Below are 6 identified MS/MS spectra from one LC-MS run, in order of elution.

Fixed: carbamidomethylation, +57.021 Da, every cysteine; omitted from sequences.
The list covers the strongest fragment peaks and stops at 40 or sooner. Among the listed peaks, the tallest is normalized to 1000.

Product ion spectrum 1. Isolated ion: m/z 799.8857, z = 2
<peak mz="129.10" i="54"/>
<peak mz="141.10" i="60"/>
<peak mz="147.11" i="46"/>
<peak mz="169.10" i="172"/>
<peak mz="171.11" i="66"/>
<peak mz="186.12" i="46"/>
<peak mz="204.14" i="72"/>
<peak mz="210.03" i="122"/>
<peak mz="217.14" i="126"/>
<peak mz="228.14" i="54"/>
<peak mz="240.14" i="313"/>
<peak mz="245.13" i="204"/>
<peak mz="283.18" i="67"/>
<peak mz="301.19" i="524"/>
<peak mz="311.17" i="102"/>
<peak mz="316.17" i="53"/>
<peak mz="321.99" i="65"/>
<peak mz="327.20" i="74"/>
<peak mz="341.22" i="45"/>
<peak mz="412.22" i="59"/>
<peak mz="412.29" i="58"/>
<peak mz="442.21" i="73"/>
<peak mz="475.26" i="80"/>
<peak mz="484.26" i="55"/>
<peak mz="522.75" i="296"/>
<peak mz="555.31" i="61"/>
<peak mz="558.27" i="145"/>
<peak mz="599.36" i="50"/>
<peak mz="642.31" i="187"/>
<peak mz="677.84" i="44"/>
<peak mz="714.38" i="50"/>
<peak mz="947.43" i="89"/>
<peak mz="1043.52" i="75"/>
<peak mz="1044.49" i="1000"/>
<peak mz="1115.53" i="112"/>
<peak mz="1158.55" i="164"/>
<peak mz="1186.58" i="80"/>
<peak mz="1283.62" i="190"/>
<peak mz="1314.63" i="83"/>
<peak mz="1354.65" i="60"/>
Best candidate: IMAPAAPGGGWDQTAR (prob. 90%)
Peaks accounted for:
internal AP-CO	141.10
internal AP	169.10
a2	217.14
internal APA	240.14
b2	245.13
internal APAA	311.17
b3	316.17
y4	475.26
b5	484.26
y10^2+	522.75
b6	555.31
y11^2+	558.27
y13^2+	642.31
y14^2+	677.84
y9	947.43
y10	1044.49
y11	1115.53
y12	1186.58
y13	1283.62
y14	1354.65

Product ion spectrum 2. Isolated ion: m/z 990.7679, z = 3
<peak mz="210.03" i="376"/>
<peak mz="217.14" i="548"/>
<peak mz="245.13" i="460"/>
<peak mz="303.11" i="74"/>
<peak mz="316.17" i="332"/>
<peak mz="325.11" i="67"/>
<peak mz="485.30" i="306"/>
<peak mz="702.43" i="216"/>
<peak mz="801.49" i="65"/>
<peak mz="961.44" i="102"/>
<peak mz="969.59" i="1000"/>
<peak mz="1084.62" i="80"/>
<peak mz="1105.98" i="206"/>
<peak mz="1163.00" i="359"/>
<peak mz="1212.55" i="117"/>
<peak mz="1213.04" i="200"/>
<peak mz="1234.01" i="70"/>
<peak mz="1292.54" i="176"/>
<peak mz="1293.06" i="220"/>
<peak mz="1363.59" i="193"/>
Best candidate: IMAACVNCEGQDDDCFDPAVNTALKR (prob. 90%)
Peaks accounted for:
a2	217.14
b2	245.13
internal AAC	303.11
b3	316.17
y9^2+	485.30
y6	702.43
y7	801.49
y17^2+	961.44
y9	969.59
y10	1084.62
y19^2+	1105.98
y20^2+	1163.00
y21^2+	1212.55
y22^2+	1292.54
y24^2+	1363.59

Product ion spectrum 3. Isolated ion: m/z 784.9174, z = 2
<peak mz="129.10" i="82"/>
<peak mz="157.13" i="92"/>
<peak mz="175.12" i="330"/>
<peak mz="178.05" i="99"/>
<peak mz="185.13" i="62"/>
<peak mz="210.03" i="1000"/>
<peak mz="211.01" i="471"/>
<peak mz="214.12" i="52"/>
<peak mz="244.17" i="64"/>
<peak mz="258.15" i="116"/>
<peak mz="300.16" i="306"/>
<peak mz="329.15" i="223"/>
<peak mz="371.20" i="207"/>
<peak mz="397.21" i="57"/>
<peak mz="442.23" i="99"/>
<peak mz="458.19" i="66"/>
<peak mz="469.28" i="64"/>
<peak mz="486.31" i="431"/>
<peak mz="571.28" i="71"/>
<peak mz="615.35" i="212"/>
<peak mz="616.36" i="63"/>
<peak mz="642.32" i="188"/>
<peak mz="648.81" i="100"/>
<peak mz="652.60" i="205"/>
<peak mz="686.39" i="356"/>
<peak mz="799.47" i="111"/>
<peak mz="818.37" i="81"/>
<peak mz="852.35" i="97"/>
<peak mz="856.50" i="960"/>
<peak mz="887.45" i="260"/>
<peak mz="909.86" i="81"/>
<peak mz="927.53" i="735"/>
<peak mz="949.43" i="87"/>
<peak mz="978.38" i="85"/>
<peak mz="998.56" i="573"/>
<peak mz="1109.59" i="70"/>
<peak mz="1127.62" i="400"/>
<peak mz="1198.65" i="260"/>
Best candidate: ALDAAEAAGLAEPLTR (prob. 99%)
Peaks accounted for:
a2	157.13
y1	175.12
b2	185.13
b3	300.16
internal EAAG	329.15
b4	371.20
b5	442.23
y4-NH3	469.28
y4	486.31
b6	571.28
y5	615.35
b7	642.32
y6	686.39
y7	799.47
y8	856.50
y9	927.53
y10	998.56
y11-H2O	1109.59
y11	1127.62
y12	1198.65

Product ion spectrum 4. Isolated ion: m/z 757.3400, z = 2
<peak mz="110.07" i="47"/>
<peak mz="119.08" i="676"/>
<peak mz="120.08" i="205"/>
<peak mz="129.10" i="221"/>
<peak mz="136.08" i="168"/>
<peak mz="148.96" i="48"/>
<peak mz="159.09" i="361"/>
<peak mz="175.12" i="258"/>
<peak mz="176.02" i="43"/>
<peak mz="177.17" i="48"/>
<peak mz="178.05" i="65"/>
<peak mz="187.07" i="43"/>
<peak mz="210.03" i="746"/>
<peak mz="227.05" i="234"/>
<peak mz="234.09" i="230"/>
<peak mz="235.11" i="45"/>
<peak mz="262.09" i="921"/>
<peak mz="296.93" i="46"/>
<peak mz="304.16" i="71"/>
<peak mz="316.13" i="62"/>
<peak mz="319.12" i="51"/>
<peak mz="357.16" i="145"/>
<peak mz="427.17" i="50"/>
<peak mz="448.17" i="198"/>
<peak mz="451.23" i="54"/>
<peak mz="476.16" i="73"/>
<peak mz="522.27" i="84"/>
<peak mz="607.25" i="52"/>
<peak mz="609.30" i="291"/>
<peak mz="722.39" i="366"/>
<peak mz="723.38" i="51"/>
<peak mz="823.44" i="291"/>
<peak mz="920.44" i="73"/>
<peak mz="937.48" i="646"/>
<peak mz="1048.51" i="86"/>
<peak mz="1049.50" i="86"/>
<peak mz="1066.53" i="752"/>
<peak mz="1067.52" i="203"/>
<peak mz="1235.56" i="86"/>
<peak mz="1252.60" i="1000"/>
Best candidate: TCWENTLSAFER (prob. 99%)
Peaks accounted for:
imm. F	120.08
imm. W	159.09
y1	175.12
a2	234.09
b2	262.09
y2	304.16
internal WE	316.13
b3	448.17
y3	451.23
internal CWE	476.16
y4	522.27
y5	609.30
y6	722.39
y7	823.44
y8	937.48
y9-H2O	1048.51
y9-NH3	1049.50
y9	1066.53
y10	1252.60

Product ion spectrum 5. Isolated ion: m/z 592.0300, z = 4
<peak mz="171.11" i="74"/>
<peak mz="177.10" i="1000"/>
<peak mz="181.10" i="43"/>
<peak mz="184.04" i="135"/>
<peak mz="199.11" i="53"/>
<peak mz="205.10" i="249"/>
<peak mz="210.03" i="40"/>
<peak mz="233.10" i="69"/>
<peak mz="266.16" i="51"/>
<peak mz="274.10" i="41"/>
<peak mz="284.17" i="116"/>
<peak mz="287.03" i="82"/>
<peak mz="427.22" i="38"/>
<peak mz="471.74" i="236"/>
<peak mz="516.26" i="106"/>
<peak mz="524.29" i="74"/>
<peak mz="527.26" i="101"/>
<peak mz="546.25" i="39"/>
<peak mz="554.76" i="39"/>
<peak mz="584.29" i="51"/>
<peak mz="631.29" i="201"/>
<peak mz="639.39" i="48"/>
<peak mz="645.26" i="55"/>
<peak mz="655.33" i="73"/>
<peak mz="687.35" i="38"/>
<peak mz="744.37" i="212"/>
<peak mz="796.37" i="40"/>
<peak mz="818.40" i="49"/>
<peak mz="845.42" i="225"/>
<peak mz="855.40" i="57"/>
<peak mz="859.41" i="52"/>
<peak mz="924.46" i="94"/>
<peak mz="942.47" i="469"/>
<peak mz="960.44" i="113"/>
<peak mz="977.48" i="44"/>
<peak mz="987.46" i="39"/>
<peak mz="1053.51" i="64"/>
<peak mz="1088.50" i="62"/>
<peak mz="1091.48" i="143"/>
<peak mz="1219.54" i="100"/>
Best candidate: GFMTTIHAYTGDQPTLDTMHK (prob. 90%)
Peaks accounted for:
internal PT-CO	171.11
a2	177.10
internal PT-H2O	181.10
internal PT	199.11
b2	205.10
internal MT	233.10
y2-H2O	266.16
internal TGD	274.10
y2	284.17
internal PTLD	427.22
y8^2+	471.74
y4	516.26
y9-NH3^2+	527.26
y5	631.29
y6	744.37
y7	845.42
b8	859.41
y8-H2O	924.46
y8	942.47
y9-NH3	1053.51

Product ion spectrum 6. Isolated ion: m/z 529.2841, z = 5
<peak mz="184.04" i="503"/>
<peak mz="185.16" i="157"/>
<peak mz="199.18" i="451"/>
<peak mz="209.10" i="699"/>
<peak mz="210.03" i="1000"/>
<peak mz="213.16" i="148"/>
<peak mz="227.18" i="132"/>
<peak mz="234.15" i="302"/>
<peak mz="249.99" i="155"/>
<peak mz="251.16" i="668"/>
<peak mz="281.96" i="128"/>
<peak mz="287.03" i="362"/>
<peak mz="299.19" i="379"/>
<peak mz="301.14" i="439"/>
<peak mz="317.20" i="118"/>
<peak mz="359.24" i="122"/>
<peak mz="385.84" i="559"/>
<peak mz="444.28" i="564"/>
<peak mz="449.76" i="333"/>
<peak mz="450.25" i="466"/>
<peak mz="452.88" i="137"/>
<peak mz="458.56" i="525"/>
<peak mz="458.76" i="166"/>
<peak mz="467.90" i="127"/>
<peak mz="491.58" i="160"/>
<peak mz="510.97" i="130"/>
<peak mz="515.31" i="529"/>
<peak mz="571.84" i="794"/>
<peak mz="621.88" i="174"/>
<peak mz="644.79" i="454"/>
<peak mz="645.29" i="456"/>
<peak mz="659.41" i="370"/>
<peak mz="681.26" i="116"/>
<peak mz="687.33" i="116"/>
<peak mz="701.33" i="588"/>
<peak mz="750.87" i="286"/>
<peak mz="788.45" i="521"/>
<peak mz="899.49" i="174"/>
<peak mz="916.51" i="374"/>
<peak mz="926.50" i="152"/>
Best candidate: AHDENNAHKVGDIVLIQESKPISK (prob. 90%)
Peaks accounted for:
internal IV-CO	185.16
internal LI-CO	199.18
b2	209.10
internal IV	213.16
internal LI	227.18
y2	234.15
y4	444.28
y8-H2O^2+	449.76
y8-NH3^2+	450.25
y8^2+	458.76
y9^2+	515.31
y10^2+	571.84
b12^2+	644.79
b12^2+ 13C	645.29
y6	659.41
b6	681.26
b13^2+	701.33
b14^2+	750.87
y7	788.45
y8-NH3	899.49
y8	916.51

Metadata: Proteins were digested with trypsin. The experiment used Q Exactive as its mass spectrometer.